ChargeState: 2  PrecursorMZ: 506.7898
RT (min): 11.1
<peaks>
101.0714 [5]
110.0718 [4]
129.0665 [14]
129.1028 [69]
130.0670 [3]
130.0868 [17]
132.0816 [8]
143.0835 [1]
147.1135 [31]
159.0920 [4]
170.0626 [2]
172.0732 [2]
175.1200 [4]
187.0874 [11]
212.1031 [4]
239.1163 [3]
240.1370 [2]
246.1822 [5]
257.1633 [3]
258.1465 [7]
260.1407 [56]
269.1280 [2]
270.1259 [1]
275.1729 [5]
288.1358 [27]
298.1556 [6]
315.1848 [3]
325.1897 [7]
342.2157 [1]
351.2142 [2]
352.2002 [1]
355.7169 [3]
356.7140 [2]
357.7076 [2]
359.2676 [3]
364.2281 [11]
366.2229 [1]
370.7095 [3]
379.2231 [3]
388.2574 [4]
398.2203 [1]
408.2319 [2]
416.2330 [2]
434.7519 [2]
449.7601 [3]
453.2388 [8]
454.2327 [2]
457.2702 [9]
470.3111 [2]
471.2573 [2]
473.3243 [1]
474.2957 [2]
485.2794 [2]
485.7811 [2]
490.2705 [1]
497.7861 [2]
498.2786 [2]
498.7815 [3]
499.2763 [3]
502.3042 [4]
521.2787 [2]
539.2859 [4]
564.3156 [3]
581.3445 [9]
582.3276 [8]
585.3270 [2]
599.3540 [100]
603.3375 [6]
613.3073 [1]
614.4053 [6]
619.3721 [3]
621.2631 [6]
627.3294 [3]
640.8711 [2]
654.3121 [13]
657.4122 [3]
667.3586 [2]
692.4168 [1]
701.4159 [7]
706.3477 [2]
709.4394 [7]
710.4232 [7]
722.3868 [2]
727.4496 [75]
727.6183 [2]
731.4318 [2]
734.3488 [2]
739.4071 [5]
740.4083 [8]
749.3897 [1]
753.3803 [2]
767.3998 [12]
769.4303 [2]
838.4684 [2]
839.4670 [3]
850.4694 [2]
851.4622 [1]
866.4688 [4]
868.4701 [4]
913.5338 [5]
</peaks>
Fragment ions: 129.10 is y(1)-H2O; 147.11 is y(1); 130.09 is y(1)-NH3; 654.31 is b(6); 767.40 is b(7); 457.27 is y(4)-NH3; 603.34 is y(5); 246.18 is y(2); 739.41 is a(7); 539.29 is b(5); 866.47 is b(8); 359.27 is y(3); 839.47 is a(8) M+1; 838.47 is a(8); 498.28 is precursor-NH3++; 731.43 is y(6); 585.33 is y(5)-H2O; 474.30 is y(4); 497.79 is precursor-H2O++; 521.28 is b(5)-H2O; 357.71 is y(6)-NH3++; 366.22 is y(6)++; 749.39 is b(7)-H2O
Candidates, best first:
  (-18.01)-EGLKEDIVK (0.65)

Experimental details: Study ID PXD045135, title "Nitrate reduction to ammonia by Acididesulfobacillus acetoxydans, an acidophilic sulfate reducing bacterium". Species sampled: Acididesulfobacillus acetoxydans. Conditions of this sample: strain: DSM 29876; material: cells; medium: anoxic basal medium with glycerol and yeast extract; time: mid-exponential phase; treatment: nitrate as electron acceptor (20 mM nitrate). The digest was prepared with trypsin. Fragmentation by HCD; spectra measured on Orbitrap Exploris 480.